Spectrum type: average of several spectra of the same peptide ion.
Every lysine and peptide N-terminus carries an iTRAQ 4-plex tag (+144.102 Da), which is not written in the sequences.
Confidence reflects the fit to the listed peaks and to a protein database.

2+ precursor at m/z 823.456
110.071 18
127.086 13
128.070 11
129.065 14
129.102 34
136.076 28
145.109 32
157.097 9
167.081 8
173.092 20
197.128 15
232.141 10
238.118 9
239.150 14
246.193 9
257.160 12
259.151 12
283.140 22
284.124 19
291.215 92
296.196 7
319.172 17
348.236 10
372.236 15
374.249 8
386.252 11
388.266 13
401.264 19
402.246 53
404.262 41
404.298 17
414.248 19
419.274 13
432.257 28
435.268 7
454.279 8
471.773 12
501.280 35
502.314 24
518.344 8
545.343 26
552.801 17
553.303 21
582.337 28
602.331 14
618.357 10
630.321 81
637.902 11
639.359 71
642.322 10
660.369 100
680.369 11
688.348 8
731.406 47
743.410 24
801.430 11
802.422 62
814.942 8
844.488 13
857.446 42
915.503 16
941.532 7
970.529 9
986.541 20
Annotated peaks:
mz,ion
291.215,y1 +K
419.274,y2 +Q
582.337,y3 +Y
639.359,y4 +G
802.422,y5 +Y
915.503,y6 +I
986.541,y7 +A
232.141,b1 +S
319.172,b2 +S
432.257,b3 +L
545.343,b4 +L
660.369,b5 +D
731.406,b6 +A
844.488,b7 +I
401.264,y2-H2O
402.246,y2-NH3
414.248,b3-H2O
404.262,a3
814.942,p-NH3^2+
136.076,imm Y
145.109,cleaved tag
Matches:
1. SSLLDAIYGYQK	secure, 99%
Mods: only the fixed ones | Monoisotopic mass: 1644.8967 Da | Bonds covered: 11 of 11

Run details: Origin (species): Plasmodium falciparum. Fragmentation was carried out by HCD.